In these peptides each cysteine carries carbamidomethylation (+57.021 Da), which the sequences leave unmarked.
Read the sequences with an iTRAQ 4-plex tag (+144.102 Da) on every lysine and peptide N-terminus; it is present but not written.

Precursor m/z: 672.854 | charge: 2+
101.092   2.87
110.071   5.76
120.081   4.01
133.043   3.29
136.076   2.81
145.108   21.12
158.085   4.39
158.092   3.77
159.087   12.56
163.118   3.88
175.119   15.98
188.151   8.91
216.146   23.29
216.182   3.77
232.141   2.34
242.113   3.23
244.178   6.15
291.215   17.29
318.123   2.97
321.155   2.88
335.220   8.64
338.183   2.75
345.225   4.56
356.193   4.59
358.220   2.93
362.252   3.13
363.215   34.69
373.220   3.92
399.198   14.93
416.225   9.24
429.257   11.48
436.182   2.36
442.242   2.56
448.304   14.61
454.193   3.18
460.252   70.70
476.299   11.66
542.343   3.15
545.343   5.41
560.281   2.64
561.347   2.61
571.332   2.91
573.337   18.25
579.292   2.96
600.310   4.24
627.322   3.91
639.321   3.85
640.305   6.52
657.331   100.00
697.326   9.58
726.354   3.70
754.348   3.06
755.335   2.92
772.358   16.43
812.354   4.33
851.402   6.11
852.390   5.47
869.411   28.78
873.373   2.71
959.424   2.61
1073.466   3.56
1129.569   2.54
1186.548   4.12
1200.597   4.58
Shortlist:
1. AFLPN(+0.98)GPSPGSR	99%
Modified residues: deamidation on N5 | Monoisotopic mass: 1343.6955 Da | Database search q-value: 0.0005 | Source protein: Putative phospholipase B-like 2 (Plbd2, Q3TCN2) | Protein positions: 390-401 | Measured neutral mass: 1343.693 Da | Order not fixed by the main ion series: P7-S8, P9-S11
Annotation: imm(F) = 120.081; intact tag = 145.108; y1-NH3 = 158.092; y1 = 175.119; a1 = 188.151; b1 = 216.146; int GPS = 242.113; a2 = 335.220; b2 = 363.215; y4-NH3 = 399.198; y4 = 416.225; a3 = 448.304; int PN(+0.98)GPS = 454.193; b3 = 476.299; y6 = 600.310; y7-H2O = 639.321; y7-NH3 = 640.305; y7 = 657.331; y8-H2O = 754.348; y8-NH3 = 755.335; y8 = 772.358; y9-H2O = 851.402; y9-NH3 = 852.390; y9 = 869.411; y11 = 1129.569

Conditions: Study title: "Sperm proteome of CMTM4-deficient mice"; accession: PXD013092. The sample derives from Mus musculus. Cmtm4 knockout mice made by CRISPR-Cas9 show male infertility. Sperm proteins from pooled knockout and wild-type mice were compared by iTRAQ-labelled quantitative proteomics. Experimental condition: material: sperm; itraq mix: Cmtm4 knockout and wild type. Cleavage enzyme: trypsin. Data acquired on Q Exactive.